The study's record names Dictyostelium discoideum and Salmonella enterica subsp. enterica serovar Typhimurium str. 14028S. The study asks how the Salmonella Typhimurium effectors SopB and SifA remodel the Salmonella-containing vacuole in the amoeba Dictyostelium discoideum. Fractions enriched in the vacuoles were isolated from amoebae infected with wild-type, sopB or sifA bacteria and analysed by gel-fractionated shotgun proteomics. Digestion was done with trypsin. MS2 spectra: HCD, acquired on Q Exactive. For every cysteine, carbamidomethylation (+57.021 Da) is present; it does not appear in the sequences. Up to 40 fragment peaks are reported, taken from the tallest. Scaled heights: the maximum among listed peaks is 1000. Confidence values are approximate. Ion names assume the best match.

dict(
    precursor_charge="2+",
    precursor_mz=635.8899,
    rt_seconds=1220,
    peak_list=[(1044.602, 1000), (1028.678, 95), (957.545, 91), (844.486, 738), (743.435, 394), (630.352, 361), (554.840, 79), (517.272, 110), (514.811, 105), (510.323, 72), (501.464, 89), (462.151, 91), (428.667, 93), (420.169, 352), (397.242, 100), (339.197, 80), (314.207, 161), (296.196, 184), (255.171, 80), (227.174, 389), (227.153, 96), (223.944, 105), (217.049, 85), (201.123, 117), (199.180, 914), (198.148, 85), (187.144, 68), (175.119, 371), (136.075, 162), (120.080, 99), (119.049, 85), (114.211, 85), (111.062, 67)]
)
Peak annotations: 175.119 = y1, 517.272 = y4, 630.352 = y5, 743.435 = y6, 844.486 = y7, 1044.602 = y9, 227.174 = b2, 314.207 = b3, 296.196 = b3-H2O, 510.323 = b5-H2O, 199.180 = a2, 201.123 = int(LS)
Putative IDs:
#1 LLSLTLLNLDR [99%]
Modifications: none; Elemental formula: C57H103N15O17; Theoretical neutral mass: 1269.7656 Da; Source protein: Probable serine/threonine-protein kinase roco9 (roco9, Q6XHA7)